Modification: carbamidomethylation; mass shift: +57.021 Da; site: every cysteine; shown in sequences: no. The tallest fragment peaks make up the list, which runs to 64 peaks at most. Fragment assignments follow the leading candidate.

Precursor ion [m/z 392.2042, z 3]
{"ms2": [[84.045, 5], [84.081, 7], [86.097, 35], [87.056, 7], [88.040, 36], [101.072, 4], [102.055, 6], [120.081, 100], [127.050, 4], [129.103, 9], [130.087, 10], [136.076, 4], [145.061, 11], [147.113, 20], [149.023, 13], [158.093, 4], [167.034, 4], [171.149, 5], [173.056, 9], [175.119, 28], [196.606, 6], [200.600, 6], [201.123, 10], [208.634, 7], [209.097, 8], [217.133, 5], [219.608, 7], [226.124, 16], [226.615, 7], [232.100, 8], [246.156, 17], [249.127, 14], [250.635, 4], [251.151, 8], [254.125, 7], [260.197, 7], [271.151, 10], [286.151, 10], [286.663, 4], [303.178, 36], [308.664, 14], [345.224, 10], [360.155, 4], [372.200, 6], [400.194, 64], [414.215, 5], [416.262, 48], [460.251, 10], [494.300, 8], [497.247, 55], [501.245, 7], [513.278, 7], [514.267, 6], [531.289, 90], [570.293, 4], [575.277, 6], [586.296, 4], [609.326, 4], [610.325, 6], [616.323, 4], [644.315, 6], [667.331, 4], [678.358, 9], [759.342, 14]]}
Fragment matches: 175.119 is y1 +R; 303.178 is y2 +Q; 416.262 is y3 +L; 208.634 is y3++; 531.289 is y4 +D; 678.358 is y5 +F; 271.151 is b2 +NR; 400.194 is b3 +E; 200.600 is b3++; 497.247 is b4 +P; 249.127 is b4++; 644.315 is b5 +F; 759.342 is b6 +D; 158.093 is y1-NH3; 286.151 is y2-NH3; 513.278 is y4-H2O; 514.267 is y4-NH3; 254.125 is b2-NH3; 87.056 is a1; 372.200 is a3; 616.323 is a5; 360.155 is internal PFD; 84.045 is immonium E-H2O; 86.097 is immonium L/I; 88.040 is immonium D; 101.072 is immonium Q; 102.055 is immonium E; 120.081 is immonium F
Ranking:
  NREPFDLQR - 0.99
Monoisotopic mass: 1173.5891 Da
Mass error: +1.4 ppm
Share of listed intensity explained: 69%
Backbone bonds with an ion: 7 of 8
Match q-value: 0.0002
Neutral mass: 1173.591 Da

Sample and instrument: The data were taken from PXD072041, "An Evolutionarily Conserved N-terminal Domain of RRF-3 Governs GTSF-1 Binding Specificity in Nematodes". The study's record names Caenorhabditis briggsae and Pristionchus pacificus. The study tests whether the nematode GTSF-1 binds the RNA-dependent RNA polymerase RRF-3, rather than PIWI, across nematode species, and maps the binding domain. Immunoprecipitation with mass spectrometry of GTSF-1 from gravid adult lysates of C. briggsae and P. pacificus was compared with rabbit IgG control pull-downs or gtsf-1 deletion animals, with 4 biological replicates. Experimental condition: material: whole animals (gravid adults); genotype: wild type; treatment: IgG control (rabbit IgG); time: adult; extract: immunoprecipitation. Proteolytic enzyme: trypsin. MS instrument: Q Exactive Plus | fragmentation: HCD.